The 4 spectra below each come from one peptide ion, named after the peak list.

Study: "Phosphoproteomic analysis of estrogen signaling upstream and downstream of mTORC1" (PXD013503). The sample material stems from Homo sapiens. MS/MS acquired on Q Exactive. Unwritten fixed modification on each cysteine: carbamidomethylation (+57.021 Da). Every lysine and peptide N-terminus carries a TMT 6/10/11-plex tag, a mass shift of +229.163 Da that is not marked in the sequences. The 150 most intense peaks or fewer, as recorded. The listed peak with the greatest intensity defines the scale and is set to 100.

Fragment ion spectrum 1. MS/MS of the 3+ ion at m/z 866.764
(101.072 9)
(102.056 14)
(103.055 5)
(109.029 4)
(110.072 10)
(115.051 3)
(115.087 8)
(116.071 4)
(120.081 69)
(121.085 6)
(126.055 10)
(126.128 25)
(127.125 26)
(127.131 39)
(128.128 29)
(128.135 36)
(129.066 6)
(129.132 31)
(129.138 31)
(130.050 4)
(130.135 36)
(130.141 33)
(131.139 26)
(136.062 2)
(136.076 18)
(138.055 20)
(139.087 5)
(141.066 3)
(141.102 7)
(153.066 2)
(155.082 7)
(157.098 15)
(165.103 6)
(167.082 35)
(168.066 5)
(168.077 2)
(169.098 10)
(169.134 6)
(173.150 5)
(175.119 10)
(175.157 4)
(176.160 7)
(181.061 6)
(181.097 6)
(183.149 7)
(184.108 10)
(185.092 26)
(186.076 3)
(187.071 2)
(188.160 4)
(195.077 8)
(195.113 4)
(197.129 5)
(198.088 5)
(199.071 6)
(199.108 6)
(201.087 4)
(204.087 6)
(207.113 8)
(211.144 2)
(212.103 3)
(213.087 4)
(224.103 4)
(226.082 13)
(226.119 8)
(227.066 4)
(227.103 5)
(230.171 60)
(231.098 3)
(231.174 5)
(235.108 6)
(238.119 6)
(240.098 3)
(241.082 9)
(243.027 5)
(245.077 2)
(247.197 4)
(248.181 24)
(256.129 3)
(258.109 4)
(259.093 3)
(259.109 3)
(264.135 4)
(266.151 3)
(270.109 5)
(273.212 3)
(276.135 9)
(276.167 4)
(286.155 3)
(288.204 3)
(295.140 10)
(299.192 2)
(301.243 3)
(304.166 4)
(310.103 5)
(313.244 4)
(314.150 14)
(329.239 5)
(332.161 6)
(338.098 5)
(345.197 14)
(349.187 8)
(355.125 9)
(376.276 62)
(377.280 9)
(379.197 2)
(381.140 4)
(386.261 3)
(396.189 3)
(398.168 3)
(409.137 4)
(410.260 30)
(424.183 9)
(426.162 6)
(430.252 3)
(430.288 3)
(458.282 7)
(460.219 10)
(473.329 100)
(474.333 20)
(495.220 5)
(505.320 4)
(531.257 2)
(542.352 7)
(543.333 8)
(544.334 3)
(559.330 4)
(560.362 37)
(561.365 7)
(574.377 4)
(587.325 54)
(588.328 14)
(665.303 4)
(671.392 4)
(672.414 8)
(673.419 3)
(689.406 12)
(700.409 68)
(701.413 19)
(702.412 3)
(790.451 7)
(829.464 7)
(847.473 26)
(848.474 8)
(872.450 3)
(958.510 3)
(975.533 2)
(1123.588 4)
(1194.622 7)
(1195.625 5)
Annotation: 376.276 is y1 | 473.329 is y2 | 560.362 is y3 | 689.406 is y4 | 790.451 is y5 | 847.473 is y6 | 975.533 is y7 | 345.197 is b1 | 458.282 is b2 | 587.325 is b3 | 700.409 is b4 | 542.352 is y3-H2O | 543.333 is y3-NH3 | 671.392 is y4-H2O | 829.464 is y6-H2O | 958.510 is y7-NH3 | 1123.588 is b8-H3PO4 | 1194.622 is b9-H3PO4 | 430.288 is a2 | 559.330 is a3 | 672.414 is a4 | 141.102 is int AP-CO | 157.098 is int PS-CO | 167.082 is int PS-H2O | 169.098 is int AP | 183.149 is int LP-CO | 185.092 is int PS | 201.087 is int EA | 207.113 is int SF-CO | 211.144 is int LP | 213.087 is int TE-H2O | 231.098 is int TE | 235.108 is int SF | 238.119 is int APS-H2O | 240.098 is int QE-H2O | 256.129 is int APS | 258.109 is int QE | 276.135 is int FQ | 314.150 is int PSF-H2O | 332.161 is int PSF | 460.219 is int PSFQ | 101.072 is Imm-Q | 102.056 is Imm-E | 120.081 is Imm-F | 230.171 is cleaved tag | 126.128 is tag reporter | 127.125 is tag reporter | 127.131 is tag reporter | 128.128 is tag reporter | 128.135 is tag reporter | 129.132 is tag reporter | 129.138 is tag reporter | 130.135 is tag reporter | 130.141 is tag reporter | 131.139 is tag reporter | 121.085 is Imm-F iso1 | 231.174 is cleaved tag iso1 | 377.280 is y1 iso1 | 474.333 is y2 iso1 | 544.334 is y3-NH3 iso1 | 561.365 is y3 iso1 | 588.328 is b3 iso1 | 673.419 is a4 iso1 | 701.413 is b4 iso1 | 702.412 is b4 iso2 | 848.474 is y6 iso1 | 1195.625 is b9-H3PO4 iso1
Call: DLELPS[Phospho]QEAPSFQGTESPK
Confidence: 98%
Other possibilities: none close
Modified residues: phosphorylation on S6; From protein: Inactive rhomboid protein 2 (RHBDF2, Q6PJF5); Order not fixed by the main ion series: P5-F12

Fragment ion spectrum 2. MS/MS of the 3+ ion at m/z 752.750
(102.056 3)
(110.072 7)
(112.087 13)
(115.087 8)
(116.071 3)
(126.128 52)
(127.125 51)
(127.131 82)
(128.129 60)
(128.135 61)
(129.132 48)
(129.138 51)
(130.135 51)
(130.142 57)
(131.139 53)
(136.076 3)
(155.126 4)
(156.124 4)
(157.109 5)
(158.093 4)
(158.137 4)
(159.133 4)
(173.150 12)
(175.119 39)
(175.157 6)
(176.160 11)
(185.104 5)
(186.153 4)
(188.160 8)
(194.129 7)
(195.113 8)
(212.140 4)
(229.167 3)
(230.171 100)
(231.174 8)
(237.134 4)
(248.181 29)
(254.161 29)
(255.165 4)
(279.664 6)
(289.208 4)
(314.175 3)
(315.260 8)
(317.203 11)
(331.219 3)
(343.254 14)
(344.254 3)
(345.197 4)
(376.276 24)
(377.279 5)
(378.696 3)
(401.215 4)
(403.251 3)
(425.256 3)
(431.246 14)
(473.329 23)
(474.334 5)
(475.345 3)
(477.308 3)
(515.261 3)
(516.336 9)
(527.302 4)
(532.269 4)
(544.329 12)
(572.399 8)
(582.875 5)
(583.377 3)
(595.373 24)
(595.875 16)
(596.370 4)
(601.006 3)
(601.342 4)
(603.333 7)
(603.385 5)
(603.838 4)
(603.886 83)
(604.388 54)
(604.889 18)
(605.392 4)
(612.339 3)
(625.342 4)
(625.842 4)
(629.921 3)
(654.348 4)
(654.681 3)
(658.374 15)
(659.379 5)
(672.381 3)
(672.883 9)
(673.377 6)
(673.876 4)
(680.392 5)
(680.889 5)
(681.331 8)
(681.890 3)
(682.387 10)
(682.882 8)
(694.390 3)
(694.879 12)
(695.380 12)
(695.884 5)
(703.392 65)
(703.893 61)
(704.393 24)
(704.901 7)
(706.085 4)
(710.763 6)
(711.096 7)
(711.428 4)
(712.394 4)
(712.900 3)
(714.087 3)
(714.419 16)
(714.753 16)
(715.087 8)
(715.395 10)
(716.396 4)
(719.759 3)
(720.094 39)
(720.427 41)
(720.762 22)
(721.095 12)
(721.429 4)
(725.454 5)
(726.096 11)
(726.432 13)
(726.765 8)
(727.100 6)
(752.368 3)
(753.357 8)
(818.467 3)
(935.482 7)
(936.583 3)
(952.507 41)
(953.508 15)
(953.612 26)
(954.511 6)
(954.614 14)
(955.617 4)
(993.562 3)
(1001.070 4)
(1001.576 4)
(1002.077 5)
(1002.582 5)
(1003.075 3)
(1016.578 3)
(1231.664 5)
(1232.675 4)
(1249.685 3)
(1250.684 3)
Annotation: 376.276 is y1 | 473.329 is y2 | 953.612 is y6 | 477.308 is y6^2+ | 603.886 is y8^2+ | 694.390 is y9^2+ | 317.203 is b1 | 431.246 is b2 | 544.329 is b3 | 658.374 is b4 | 715.395 is b5 | 725.454 is y4-H2O | 936.583 is y6-NH3 | 595.373 is y8-NH3^2+ | 527.302 is b3-NH3 | 952.507 is b8-H3PO4 | 603.333 is b10-H3PO4^2+ | 289.208 is a1 | 403.251 is a2 | 516.336 is a3 | 720.094 is p-H3PO4^3+ | 112.087 is Imm-R-NH3 | 230.171 is cleaved tag | 126.128 is tag reporter | 127.125 is tag reporter | 127.131 is tag reporter | 128.129 is tag reporter | 128.135 is tag reporter | 129.132 is tag reporter | 129.138 is tag reporter | 130.135 is tag reporter | 130.142 is tag reporter | 131.139 is tag reporter | 231.174 is cleaved tag iso1 | 377.279 is y1 iso1 | 474.334 is y2 iso1 | 475.345 is y2 iso2 | 595.875 is y8-NH3^2+ iso1 | 596.370 is y8-NH3^2+ iso2 | 603.838 is b10-H3PO4^2+ iso1 | 604.388 is y8^2+ iso1 | 604.889 is y8^2+ iso2 | 605.392 is y8^2+ iso3 | 659.379 is b4 iso1 | 716.396 is b5 iso1 | 720.427 is p-H3PO4^3+ iso1 | 720.762 is p-H3PO4^3+ iso2 | 721.095 is p-H3PO4^3+ iso3 | 953.508 is b8-H3PO4 iso1 | 954.511 is b8-H3PO4 iso2 | 954.614 is y6 iso1 | 955.617 is y6 iso2
Call: SNINGPGT[Phospho]PRPLNRPK
Confidence: 99%
Other possibilities: none close
Modified residues: phosphorylation on T8; From protein: Serine/threonine-protein phosphatase 4 regulatory subunit 2 (PPP4R2, Q9NY27); Order not fixed by the main ion series: P6-G7, P9-R10, P11-R14

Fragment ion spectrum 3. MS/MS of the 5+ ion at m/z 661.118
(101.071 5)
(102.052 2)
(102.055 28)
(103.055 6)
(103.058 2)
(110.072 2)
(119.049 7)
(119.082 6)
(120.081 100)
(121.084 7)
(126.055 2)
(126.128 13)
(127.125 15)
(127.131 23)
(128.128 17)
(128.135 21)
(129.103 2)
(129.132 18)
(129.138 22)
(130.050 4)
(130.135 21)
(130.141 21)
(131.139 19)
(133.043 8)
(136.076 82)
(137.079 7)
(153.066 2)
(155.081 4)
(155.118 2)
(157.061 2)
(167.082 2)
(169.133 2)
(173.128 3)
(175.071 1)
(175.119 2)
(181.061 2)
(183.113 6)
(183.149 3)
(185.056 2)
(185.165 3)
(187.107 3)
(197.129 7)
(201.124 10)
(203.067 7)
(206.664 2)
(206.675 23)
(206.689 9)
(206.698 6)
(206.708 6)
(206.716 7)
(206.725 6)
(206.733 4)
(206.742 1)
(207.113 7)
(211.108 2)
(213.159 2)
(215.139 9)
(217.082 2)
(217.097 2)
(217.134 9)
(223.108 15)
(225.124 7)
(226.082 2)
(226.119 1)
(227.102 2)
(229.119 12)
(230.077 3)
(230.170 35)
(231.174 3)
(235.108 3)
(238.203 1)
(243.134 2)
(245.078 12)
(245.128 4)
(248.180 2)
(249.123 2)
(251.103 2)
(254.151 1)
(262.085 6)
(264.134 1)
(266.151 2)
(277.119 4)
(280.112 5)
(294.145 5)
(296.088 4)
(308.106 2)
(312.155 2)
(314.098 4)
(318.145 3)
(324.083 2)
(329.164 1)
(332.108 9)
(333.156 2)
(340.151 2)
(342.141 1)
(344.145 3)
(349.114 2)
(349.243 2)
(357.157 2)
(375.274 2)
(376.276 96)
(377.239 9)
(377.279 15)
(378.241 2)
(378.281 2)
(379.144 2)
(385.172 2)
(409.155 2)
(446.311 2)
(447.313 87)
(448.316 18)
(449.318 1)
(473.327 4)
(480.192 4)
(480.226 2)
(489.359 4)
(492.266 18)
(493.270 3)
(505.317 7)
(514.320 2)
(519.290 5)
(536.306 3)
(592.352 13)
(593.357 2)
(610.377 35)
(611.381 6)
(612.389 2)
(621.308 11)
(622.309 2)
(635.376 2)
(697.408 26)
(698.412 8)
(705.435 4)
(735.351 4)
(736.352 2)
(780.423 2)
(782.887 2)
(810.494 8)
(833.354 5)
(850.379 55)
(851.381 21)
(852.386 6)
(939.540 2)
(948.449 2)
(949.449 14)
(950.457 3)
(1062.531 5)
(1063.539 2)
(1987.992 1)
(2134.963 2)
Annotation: 376.276 is y1 | 447.313 is y2 | 610.377 is y3 | 697.408 is y4 | 810.494 is y5 | 939.540 is y6 | 377.239 is b1 | 492.266 is b2 | 621.308 is b3 | 735.351 is b4 | 850.379 is b5 | 949.449 is b6 | 1062.531 is b7 | 833.354 is b5-NH3 | 349.243 is a1 | 173.128 is int LS-CO | 175.071 is int SD-CO | 183.113 is int LS-H2O | 185.056 is int SD-H2O | 185.165 is int VI-CO | 197.129 is int IT-H2O | 201.124 is int LS | 203.067 is int SD | 207.113 is int YA-CO | 211.108 is int EV-H2O | 213.159 is int VI | 215.139 is int IT | 217.082 is int ES | 223.108 is int SY-CO | 225.124 is int EL-H2O | 229.119 is int EV | 230.077 is int ND | 235.108 is int YA | 243.134 is int EL | 245.078 is int DE | 249.123 is int FE-CO | 251.103 is int SY | 262.085 is int TC | 277.119 is int FE | 280.112 is int CF-CO | 308.106 is int CF | 314.098 is int ESD-H2O | 332.108 is int ESD | 333.156 is int FAN | 344.145 is int DEV | 379.144 is int CFA | 409.155 is int TCF | 480.192 is int TCFA | 480.226 is int FANF | 102.055 is Imm-E | 120.081 is Imm-F | 133.043 is Imm-C(cam) | 136.076 is Imm-Y | 230.170 is cleaved tag | 126.128 is tag reporter | 127.125 is tag reporter | 127.131 is tag reporter | 128.128 is tag reporter | 128.135 is tag reporter | 129.132 is tag reporter | 129.138 is tag reporter | 130.135 is tag reporter | 130.141 is tag reporter | 131.139 is tag reporter | 103.058 is Imm-E iso1 | 121.084 is Imm-F iso1 | 137.079 is Imm-Y iso1 | 231.174 is cleaved tag iso1 | 377.279 is y1 iso1 | 378.241 is b1 iso1 | 378.281 is y1 iso2 | 448.316 is y2 iso1 | 449.318 is y2 iso2 | 493.270 is b2 iso1 | 611.381 is y3 iso1 | 612.389 is y3 iso2 | 622.309 is b3 iso1 | 698.412 is y4 iso1 | 736.352 is b4 iso1 | 851.381 is b5 iso1 | 852.386 is b5 iso2 | 950.457 is b6 iso1 | 1063.539 is b7 iso1
Call: FDENDVITCFANFESDEVELSYAK with an M+1 precursor
Confidence: 85%
Other possibilities: FDENDVITCFAN[Deamidated]FESDEVELSYAK - 15%
Deamidation and a 13C precursor both add about 1 Da.
Modified residues: only the fixed ones; From protein: Heterogeneous nuclear ribonucleoprotein U (HNRNPU, Q00839); Order not fixed by the main ion series: T8-V18

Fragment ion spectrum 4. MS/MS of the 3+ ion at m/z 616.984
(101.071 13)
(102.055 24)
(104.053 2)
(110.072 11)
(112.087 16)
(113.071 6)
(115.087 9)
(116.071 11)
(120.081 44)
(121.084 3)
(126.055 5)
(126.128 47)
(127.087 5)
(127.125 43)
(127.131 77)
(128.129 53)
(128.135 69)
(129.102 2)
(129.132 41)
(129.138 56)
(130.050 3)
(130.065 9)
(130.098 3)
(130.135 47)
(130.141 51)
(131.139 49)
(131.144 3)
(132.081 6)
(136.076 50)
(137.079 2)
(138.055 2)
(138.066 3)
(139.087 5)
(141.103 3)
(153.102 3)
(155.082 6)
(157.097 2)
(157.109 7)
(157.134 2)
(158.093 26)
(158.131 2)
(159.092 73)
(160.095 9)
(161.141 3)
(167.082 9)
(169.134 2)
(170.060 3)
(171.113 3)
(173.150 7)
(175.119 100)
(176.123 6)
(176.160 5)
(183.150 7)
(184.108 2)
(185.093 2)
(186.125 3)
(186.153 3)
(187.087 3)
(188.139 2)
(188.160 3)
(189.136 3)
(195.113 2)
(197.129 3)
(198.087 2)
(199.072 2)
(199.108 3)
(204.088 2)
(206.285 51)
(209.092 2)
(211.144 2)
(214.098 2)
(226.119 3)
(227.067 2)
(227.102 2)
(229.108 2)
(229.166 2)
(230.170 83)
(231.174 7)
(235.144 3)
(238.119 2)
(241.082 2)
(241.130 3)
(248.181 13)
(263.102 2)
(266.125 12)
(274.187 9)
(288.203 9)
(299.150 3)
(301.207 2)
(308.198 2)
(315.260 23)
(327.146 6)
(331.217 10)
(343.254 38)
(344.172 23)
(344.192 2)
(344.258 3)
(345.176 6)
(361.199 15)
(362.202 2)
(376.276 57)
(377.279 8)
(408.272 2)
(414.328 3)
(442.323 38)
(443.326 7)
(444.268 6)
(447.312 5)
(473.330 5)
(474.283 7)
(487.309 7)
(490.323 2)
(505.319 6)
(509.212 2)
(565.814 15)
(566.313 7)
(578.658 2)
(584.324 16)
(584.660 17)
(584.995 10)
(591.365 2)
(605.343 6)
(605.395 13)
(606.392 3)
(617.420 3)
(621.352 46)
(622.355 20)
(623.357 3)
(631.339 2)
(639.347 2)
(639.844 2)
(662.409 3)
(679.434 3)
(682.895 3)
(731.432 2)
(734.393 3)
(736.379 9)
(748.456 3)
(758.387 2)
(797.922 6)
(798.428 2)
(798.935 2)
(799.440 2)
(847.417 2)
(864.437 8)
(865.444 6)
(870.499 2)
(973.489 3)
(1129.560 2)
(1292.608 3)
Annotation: 175.119 is y1 | 361.199 is y2 | 474.283 is y3 | 621.352 is y4 | 736.379 is y5 | 864.437 is y6 | 343.254 is b1 | 442.323 is b2 | 662.409 is b4 | 157.109 is y1-H2O | 158.093 is y1-NH3 | 344.172 is y2-NH3 | 847.417 is y6-NH3 | 731.432 is b5-H3PO4 | 444.268 is b6-H3PO4^2+ | 565.814 is b8-H3PO4^2+ | 639.347 is b9-H3PO4^2+ | 315.260 is a1 | 414.328 is a2 | 584.324 is p-H3PO4^3+ | 263.102 is int DF | 101.071 is Imm-Q | 112.087 is Imm-R-NH3 | 120.081 is Imm-F | 136.076 is Imm-Y | 159.092 is Imm-W | 230.170 is cleaved tag | 126.128 is tag reporter | 127.125 is tag reporter | 127.131 is tag reporter | 128.129 is tag reporter | 128.135 is tag reporter | 129.132 is tag reporter | 129.138 is tag reporter | 130.135 is tag reporter | 130.141 is tag reporter | 131.139 is tag reporter | 131.144 is tag reporter | 121.084 is Imm-F iso1 | 137.079 is Imm-Y iso1 | 160.095 is Imm-W iso1 | 176.123 is y1 iso1 | 231.174 is cleaved tag iso1 | 344.258 is b1 iso1 | 345.176 is y2-NH3 iso1 | 362.202 is y2 iso1 | 443.326 is b2 iso1 | 566.313 is b8-H3PO4^2+ iso1 | 584.660 is p-H3PO4^3+ iso1 | 584.995 is p-H3PO4^3+ iso2 | 622.355 is y4 iso1 | 623.357 is y4 iso2 | 639.844 is b9-H3PO4^2+ iso1 | 865.444 is y6 iso1
Call: LVYGS[Phospho]RQDFLWR
Confidence: 99%
Other possibilities: none close
Modified residues: phosphorylation on S5; From protein: Regulator of microtubule dynamics protein 3 (RMDN3, Q96TC7); Order not fixed by the main ion series: Y3-G4, S5-R6